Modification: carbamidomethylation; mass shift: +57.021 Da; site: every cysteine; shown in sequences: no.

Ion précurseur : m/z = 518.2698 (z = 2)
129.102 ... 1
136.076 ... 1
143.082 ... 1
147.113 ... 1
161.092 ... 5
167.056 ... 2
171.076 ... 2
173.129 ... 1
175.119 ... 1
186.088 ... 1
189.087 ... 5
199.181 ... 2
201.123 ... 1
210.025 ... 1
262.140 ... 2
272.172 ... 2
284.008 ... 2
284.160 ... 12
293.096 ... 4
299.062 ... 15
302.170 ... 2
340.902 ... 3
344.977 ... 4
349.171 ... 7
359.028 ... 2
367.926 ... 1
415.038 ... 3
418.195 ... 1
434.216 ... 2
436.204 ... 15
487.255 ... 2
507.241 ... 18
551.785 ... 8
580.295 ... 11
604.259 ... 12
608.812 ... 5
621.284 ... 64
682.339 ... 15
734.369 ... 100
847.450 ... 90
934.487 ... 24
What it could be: {"TSLLNASSDK": 0.99}
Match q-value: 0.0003
Peptide ends: one end was not made by the enzyme
Peak identities:
y1-H2O	129.10
y1	147.11
a2	161.09
b2-H2O	171.08
int. SL-CO	173.13
int. NA	186.09
b2	189.09
int. SL	201.12
y2	262.14
b3-H2O	284.16
b3	302.17
y3	349.17
y4-H2O	418.20
y4	436.20
y5	507.24
y6-NH3	604.26
y6	621.28
y7	734.37
y8	847.45
y9	934.49

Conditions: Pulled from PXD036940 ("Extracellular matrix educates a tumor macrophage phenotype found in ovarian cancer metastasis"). Sample source (organism): Homo sapiens. The study asks whether the tumor extracellular matrix directly educates tumor-associated macrophage phenotypes in ovarian cancer omental metastasis. Patient metastatic tissues were decellularized, and their ECM composition was profiled by ECM-focused proteomics; these profiles were grouped into ECM composition groups and related to disease score and immune cell counts. Monocytes were then cultured on the decellularized tissues. Conditions of this sample: clinical group: ovarian cancer metastasis; extract: ECM enrichment, urea solubilization, trypsin digest. enzyme=trypsin. The peptides were measured on Q Exactive.